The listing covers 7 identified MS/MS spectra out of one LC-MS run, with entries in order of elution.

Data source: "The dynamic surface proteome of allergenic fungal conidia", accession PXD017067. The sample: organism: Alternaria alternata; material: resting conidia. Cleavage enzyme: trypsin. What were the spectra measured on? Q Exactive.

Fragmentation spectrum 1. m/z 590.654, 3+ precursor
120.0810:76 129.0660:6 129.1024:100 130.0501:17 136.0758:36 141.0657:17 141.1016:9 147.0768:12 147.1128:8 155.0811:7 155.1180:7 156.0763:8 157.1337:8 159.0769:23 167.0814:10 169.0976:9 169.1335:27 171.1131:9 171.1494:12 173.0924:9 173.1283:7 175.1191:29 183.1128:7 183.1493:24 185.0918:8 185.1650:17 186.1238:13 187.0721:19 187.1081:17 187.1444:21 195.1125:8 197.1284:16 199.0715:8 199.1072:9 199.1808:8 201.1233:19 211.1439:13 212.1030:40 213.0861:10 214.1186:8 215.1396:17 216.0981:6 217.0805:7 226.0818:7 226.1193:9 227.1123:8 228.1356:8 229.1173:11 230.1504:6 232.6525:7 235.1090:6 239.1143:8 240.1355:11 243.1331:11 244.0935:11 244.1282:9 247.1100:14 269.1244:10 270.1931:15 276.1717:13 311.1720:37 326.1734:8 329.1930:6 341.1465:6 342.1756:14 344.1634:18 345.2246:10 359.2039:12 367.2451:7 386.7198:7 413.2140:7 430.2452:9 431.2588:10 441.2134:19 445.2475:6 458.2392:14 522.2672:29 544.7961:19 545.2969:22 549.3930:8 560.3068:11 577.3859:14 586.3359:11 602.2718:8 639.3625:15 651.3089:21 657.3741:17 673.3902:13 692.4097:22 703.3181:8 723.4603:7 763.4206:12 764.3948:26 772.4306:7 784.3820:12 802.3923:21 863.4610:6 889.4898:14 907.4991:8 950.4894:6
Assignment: RLPPLDQSVIEYPSR, 0.99
Theoretical neutral mass: 1768.9472 Da
Labelled peaks:
136.0758 imm(Y)
175.1191 y1
232.6525 b4 2+
270.1931 b2
342.1756 y3-NH3
359.2039 y3
367.2451 b3
445.2475 b8-H2O 2+
522.2672 y4
577.3859 b5
651.3089 y5
692.4097 b6
764.3948 y6
863.4610 y7
889.4898 b8-H2O
907.4991 b8
950.4894 y8

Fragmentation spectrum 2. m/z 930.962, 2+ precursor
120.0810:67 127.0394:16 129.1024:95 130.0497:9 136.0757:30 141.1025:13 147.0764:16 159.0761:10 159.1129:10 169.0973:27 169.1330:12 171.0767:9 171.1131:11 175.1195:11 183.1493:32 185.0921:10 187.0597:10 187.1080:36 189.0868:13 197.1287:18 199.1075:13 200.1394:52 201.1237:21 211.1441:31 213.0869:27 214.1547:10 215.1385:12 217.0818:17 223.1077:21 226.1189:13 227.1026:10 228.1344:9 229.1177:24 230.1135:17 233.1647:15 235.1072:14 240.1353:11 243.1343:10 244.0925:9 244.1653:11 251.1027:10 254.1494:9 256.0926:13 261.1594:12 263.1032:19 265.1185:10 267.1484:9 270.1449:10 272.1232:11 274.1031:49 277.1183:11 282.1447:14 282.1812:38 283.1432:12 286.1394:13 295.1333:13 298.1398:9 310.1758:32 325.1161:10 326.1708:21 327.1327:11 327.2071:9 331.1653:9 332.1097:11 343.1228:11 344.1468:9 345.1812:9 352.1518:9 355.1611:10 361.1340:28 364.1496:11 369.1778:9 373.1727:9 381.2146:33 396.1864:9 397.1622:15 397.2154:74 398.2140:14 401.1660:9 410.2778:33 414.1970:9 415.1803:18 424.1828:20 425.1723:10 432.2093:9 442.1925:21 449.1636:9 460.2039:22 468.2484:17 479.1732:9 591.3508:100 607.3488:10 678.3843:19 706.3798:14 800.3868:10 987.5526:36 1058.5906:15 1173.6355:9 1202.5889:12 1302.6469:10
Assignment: VSTGDVEDAPALDPIAKY, 0.99
Theoretical neutral mass: 1859.9153 Da
Labelled peaks:
136.0757 imm(Y)
159.1129 a2
169.0973 b2-H2O
187.1080 b2
240.1353 APA internal
256.0926 TGD-H2O internal
270.1449 b3-H2O
272.1232 GDV internal
274.1031 TGD internal
282.1812 PAL internal
310.1758 y2
326.1708 LDP internal
344.1468 DVE internal
345.1812 b4
355.1611 DAPA internal
361.1340 STGD internal
373.1727 TGDV internal
381.2146 y3
401.1660 GDVE internal
410.2778 PIAK internal
415.1803 VEDA internal
432.2093 a5
442.1925 b5-H2O
460.2039 b5
591.3508 y5
607.3488 PALDPI internal
706.3798 y6
987.5526 y9
1058.5906 y10
1302.6469 y12

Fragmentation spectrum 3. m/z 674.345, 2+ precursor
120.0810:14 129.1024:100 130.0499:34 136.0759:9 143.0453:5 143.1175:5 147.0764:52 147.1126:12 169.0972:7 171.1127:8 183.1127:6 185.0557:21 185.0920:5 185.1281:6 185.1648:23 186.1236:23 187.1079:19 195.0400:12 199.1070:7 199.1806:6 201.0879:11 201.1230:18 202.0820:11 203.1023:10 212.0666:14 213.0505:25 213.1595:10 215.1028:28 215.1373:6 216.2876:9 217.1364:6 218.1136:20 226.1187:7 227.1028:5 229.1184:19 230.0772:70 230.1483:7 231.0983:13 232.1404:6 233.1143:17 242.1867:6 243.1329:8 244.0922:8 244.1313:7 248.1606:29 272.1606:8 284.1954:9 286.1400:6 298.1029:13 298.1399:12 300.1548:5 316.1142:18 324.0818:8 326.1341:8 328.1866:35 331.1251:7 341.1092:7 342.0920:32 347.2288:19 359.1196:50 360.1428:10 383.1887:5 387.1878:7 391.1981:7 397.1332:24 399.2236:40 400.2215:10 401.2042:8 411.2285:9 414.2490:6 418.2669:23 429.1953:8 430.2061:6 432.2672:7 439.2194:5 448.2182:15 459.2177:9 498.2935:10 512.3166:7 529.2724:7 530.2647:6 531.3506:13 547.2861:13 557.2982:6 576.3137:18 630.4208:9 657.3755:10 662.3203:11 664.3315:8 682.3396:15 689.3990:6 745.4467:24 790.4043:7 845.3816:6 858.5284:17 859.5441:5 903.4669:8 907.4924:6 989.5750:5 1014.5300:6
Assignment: DNEMIDVIAVTK, 0.99
Theoretical neutral mass: 1346.6752 Da
Labelled peaks:
129.1024 y1-H2O
147.1126 y1
202.0820 a2
212.0666 b2-H2O
213.0505 b2-NH3
230.0772 b2
230.1483 y2-H2O
248.1606 y2
272.1606 AVT internal
284.1954 VIA internal
328.1866 IDV internal
331.1251 a3
341.1092 b3-H2O
342.0920 b3-NH3
347.2288 y3
359.1196 b3
399.2236 DVIA internal
418.2669 y4
531.3506 y5
630.4208 y6
745.4467 y7
858.5284 y8
989.5750 y9

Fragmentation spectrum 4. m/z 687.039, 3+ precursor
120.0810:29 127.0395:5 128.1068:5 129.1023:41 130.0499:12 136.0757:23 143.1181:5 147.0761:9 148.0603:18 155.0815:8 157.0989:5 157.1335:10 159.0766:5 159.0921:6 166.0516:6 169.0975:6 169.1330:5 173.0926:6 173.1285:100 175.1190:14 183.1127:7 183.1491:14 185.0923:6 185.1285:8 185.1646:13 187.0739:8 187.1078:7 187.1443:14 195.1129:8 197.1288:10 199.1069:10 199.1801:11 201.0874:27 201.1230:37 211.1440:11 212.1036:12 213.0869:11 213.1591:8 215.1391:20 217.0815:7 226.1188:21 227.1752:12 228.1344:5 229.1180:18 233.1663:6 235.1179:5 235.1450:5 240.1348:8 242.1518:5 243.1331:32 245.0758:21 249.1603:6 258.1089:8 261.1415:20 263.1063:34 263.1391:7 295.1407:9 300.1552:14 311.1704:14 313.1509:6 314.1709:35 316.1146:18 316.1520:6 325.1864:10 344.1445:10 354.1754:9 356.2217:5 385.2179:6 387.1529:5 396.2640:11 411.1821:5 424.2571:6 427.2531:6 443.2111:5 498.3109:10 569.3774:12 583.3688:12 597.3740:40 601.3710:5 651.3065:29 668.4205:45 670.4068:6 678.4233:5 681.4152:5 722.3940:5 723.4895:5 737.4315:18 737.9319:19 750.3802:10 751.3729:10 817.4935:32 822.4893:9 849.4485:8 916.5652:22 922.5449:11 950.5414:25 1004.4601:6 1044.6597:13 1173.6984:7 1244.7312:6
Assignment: TVDEALDAAEKVGYPIIVR, 0.90
Theoretical neutral mass: 2058.0997 Da
Labelled peaks:
136.0757 imm(Y)
173.1285 a2
175.1190 y1
183.1127 b2-H2O
201.1230 b2
258.1089 DAA internal
300.1552 ALD internal
314.1709 EAL internal
316.1146 DEA internal
316.1520 b3
344.1445 VDE internal
387.1529 DAAE internal
817.4935 y7
916.5652 y8
1044.6597 y9
1173.6984 y10
1244.7312 y11

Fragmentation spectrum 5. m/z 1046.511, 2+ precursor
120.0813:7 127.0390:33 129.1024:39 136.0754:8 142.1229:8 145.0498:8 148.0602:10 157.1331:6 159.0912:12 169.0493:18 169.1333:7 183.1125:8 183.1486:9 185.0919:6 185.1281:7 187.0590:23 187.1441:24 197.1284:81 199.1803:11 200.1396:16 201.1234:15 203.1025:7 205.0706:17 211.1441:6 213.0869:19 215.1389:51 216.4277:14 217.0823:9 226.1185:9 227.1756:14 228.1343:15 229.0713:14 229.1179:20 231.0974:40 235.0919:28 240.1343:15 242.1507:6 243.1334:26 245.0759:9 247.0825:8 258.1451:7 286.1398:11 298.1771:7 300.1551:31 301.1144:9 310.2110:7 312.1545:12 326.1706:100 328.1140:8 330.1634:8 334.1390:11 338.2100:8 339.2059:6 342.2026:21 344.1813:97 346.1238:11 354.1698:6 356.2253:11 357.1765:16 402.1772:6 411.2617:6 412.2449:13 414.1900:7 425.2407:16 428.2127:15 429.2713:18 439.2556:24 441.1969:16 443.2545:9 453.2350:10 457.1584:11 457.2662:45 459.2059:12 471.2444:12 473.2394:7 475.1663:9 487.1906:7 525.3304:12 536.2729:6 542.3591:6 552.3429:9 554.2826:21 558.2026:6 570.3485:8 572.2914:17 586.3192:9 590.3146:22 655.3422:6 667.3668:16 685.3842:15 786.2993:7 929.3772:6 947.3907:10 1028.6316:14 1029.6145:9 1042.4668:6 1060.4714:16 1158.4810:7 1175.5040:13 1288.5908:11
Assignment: LTELLDLTEDETEKNISE, 0.90
Theoretical neutral mass: 2091.0107 Da
Labelled peaks:
148.0602 y1
187.1441 a2
197.1284 b2-H2O
215.1389 b2
217.0823 y2-H2O
235.0919 y2
326.1706 b3-H2O
328.1140 TED-H2O internal
330.1634 y3-H2O
342.2026 LLD internal
344.1813 b3
346.1238 TED internal
429.2713 a4
439.2556 b4-H2O
457.2662 b4
459.2059 DLTE internal
471.2444 ELLD internal
475.1663 TEDE internal
552.3429 b5-H2O
570.3485 b5
590.3146 y5
667.3668 b6-H2O
1175.5040 y10-H2O

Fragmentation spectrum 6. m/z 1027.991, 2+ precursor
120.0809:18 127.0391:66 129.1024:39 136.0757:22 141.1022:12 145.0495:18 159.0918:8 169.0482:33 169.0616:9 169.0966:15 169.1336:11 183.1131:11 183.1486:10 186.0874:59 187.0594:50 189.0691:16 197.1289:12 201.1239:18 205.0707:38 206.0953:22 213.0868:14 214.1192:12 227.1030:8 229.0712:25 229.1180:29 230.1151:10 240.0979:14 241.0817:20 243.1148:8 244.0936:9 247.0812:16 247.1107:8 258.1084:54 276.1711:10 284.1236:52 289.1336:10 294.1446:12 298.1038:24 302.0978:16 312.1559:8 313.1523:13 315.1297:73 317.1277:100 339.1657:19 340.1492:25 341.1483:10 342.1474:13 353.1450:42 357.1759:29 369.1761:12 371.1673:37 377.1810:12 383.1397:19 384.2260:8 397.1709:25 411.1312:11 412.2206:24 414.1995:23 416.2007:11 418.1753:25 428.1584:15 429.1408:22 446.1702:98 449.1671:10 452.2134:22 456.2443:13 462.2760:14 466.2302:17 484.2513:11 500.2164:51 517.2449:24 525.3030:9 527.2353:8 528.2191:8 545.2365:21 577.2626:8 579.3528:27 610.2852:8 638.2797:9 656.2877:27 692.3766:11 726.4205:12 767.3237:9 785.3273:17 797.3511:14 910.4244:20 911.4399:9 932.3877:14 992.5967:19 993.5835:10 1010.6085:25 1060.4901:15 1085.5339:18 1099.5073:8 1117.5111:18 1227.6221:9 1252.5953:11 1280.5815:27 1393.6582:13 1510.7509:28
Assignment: MGQEVPADSIGDEFKGYIV, 0.90
Theoretical neutral mass: 2053.9667 Da
Labelled peaks:
120.0809 imm(F)
136.0757 imm(Y)
189.0691 b2
289.1336 a3
317.1277 b3
418.1753 a4
428.1584 b4-H2O
429.1408 b4-NH3
446.1702 b4
517.2449 a5
527.2353 b5-H2O
528.2191 b5-NH3
545.2365 b5
579.3528 y5
726.4205 y6
1227.6221 y11
1510.7509 y14

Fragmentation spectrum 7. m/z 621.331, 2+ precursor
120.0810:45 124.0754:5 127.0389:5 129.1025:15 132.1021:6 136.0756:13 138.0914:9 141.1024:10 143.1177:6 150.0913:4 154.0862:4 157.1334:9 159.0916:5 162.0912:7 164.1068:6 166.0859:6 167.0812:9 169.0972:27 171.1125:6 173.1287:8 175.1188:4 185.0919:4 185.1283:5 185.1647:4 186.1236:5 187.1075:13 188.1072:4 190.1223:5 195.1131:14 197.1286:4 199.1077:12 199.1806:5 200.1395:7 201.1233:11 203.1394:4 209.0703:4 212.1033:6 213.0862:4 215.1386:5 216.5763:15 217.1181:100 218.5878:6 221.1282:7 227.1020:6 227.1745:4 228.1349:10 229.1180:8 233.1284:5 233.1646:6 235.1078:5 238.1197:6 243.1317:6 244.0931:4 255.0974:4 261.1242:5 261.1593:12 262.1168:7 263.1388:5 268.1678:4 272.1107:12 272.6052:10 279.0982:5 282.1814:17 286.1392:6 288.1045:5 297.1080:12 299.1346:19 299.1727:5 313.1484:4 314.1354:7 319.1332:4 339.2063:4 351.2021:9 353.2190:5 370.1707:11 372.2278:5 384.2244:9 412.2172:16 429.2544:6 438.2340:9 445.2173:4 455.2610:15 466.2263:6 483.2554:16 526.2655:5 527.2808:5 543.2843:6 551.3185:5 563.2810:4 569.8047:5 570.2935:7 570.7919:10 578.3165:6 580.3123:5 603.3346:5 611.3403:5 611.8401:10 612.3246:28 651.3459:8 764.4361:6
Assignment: APSNLPAIFNPT, 0.99
Theoretical neutral mass: 1240.6452 Da
Labelled peaks:
120.0810 imm(F)
141.1024 a2
169.0972 b2
199.1077 y2-H2O
217.1181 y2
228.1349 a3
238.1197 b3-H2O
282.1814 LPA internal
299.1346 PSN internal
313.1484 y3-H2O
314.1354 y3-NH3
370.1707 b4
412.2172 PSNL internal
455.2610 a5
466.2263 b5-NH3
483.2554 b5
563.2810 b6-NH3
580.3123 b6
612.3246 precursor-H2O 2+
651.3459 b7
764.4361 b8